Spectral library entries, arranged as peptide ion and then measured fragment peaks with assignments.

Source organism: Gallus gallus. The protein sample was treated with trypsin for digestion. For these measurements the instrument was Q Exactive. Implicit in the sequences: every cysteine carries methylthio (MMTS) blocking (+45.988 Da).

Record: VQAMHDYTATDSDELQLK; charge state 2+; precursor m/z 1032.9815
102.05;12
110.07;39 imm(H)
117.10;11
126.06;7
129.10;43 y1-H2O
136.08;9 imm(Y)
138.06;10
147.11;56 y1
164.12;7
171.11;7
173.11;21
175.11;43
197.13;10
201.12;11
204.13;8
211.11;9 b2-NH3
228.13;57 b2
242.16;29
244.17;18
253.09;23 internal HD
260.20;36 y2
269.11;14 internal MH
288.20;14
299.17;100 b3
340.15;19 internal AMH
371.23;26 y3-NH3
388.22;88
406.21;20
501.34;30 y4
513.31;30
539.28;36
576.32;29
677.37;36
682.30;46 b6
718.30;26 b13²⁺
782.82;33 b14²⁺
818.38;80 y14²⁺
919.42;30 y16²⁺
996.56;23
1001.48;41
1014.56;98
1023.98;34 precursor-H2O²⁺
1048.51;30 y9
1220.60;53 y11
1233.52;27 b11
1383.66;47 y12
1417.60;26
1498.69;63 y13
1564.63;37 b14
1635.74;44 y14
Reliability: 0.99